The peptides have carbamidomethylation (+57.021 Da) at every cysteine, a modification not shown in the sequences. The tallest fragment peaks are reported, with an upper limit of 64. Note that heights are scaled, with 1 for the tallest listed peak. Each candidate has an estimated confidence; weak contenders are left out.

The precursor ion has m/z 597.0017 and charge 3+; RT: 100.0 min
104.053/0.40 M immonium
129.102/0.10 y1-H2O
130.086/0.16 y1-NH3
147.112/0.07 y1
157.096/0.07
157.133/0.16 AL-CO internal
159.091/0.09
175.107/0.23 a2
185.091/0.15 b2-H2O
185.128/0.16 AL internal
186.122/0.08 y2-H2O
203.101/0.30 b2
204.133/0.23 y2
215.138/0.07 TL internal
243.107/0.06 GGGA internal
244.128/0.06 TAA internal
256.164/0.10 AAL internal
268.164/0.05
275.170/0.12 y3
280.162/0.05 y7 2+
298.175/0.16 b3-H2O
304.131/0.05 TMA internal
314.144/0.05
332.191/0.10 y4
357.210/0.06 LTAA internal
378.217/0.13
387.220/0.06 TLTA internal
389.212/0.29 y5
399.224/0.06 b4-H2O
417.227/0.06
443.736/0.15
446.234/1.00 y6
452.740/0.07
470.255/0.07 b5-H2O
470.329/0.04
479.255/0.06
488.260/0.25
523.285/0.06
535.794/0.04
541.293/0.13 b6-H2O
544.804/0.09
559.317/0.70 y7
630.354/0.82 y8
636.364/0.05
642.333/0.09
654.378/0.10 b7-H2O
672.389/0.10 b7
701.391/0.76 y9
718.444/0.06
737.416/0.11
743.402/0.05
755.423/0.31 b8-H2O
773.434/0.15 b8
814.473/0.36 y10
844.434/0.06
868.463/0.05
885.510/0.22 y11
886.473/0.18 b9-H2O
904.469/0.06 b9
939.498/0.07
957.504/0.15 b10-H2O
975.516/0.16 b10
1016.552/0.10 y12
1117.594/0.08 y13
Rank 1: TTLTAALTMALAAIGGGAGK
Estimated confidence: very strong
Other contenders: none close
Formula: C77H137N21O25S
Monoisotopic mass: 1787.9815 Da
Precursor mass error: +1.0 ppm
Intensity explained: 83%
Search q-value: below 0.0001
Observed mass: 1787.983 Da

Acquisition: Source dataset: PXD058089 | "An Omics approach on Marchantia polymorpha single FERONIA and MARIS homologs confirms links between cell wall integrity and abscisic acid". Species sampled: Marchantia polymorpha. Sample conditions: run type: fraction series; material: thallus with rhizoids; pooled conditions: Tak-1, Tak-2, Mpfer-1, Mpmri-1; extract: strong cation exchange fractionation; fraction: SCX fraction 8. Digested with trypsin. Fragmentation by HCD; spectra measured on Q Exactive Plus.